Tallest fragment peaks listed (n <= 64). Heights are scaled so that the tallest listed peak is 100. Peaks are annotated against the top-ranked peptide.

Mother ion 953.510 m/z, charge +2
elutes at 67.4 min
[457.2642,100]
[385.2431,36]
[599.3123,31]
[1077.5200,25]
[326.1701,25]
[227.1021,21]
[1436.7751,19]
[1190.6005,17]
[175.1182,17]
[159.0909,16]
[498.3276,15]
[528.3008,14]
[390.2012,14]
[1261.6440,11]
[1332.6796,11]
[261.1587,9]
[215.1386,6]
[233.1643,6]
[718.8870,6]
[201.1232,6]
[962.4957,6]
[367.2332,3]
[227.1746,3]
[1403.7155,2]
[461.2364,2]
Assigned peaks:
ion	m/z
y(1) +R	175.1182
y(5)	599.3123
y(8) +SYI	962.4957
y(9) +D	1077.5200
y(10) +L	1190.6005
y(11) +A	1261.6440
y(12) +A	1332.6796
y(13) +A	1403.7155
b(2) +IF	261.1587
b(3) +E	390.2012
a(2)	233.1643
int FELA	461.2364
Hits:
* IFELAAALDSYIPTPER: highly likely
Modifications: none
Calculated monoisotopic mass: 1904.9884 Da
Explained intensity: 36%
Cleavages seen: 10 of 16
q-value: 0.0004
Precursor neutral mass: 1905.005 Da
Residues whose order the peaks leave open: I1-F2, S10-I12, P13-E16

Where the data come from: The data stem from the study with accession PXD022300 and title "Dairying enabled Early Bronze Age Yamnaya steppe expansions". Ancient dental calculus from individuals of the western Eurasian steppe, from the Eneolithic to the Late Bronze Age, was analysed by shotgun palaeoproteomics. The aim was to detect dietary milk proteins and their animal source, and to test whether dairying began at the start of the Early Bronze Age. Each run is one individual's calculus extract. Sample conditions: organism: Homo sapiens; material: dental calculus (ancient). enzyme=trypsin. Data acquired on Q Exactive HF.